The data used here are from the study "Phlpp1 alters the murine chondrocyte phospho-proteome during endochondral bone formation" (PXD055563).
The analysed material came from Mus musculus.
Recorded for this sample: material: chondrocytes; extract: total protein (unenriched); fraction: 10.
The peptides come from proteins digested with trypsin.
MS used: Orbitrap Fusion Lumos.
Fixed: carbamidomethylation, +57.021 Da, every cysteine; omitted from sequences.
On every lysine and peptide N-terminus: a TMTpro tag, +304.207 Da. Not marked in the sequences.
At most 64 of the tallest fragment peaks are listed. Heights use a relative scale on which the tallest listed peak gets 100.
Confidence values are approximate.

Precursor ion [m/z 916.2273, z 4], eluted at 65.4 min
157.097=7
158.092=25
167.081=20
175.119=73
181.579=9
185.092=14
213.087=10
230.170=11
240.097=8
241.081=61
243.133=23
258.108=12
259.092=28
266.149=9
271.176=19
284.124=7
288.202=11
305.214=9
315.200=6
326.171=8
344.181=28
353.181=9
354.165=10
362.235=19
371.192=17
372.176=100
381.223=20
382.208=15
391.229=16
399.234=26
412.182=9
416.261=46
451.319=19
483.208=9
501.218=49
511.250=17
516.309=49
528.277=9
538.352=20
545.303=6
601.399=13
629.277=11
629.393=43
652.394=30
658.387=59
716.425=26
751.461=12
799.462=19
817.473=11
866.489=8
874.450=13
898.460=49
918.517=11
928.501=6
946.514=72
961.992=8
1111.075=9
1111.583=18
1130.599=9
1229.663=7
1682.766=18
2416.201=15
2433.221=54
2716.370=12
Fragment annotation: {"y_1 +K": 451.319, "y_2 +S": 538.352, "y_3 +N": 652.394, "y_4 +V": 751.461, "y_5 +D": 866.489, "y_16^2": 961.992, "y_19^2 +AQV": 1111.075, "y_21 +PD": 2433.221, "y_24 +PSV": 2716.370, "b_1 +G": 362.235, "b_3 +PG": 516.309, "b_4 +L": 629.393, "b_5 +S": 716.425, "b_6 +T": 817.473, "b_7 +E": 946.514, "b_9 +PS": 1130.599, "b_10 +V": 1229.663, "y_21-17": 2416.201, "b_6-18": 799.462, "b_7-18": 928.501, "a_4": 601.399, "a_7": 918.517, "internal PDA": 284.124, "internal PDAQ": 412.182, "internal PDAQV": 511.250, "intact tag": 305.214, "y_19^2+i": 1111.583}
Sequence: GPGLSTEPSVPDAQVSTRPSQSAGNADVNSK (confidence 0.99)
Elemental formula: C141[13C]14H255N41[15N]4O56
Error: -1.1 ppm
Intensity explained: 38%
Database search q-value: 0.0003
Protein: 28S rRNA (cytosine-C(5))-methyltransferase (Nop2, Q922K7)
Residues: 641-671
Protein's organism: Mus musculus
Residues whose order the peaks leave open: P2-G3, P8-S9, P11-D12, A13-V15, S16-A26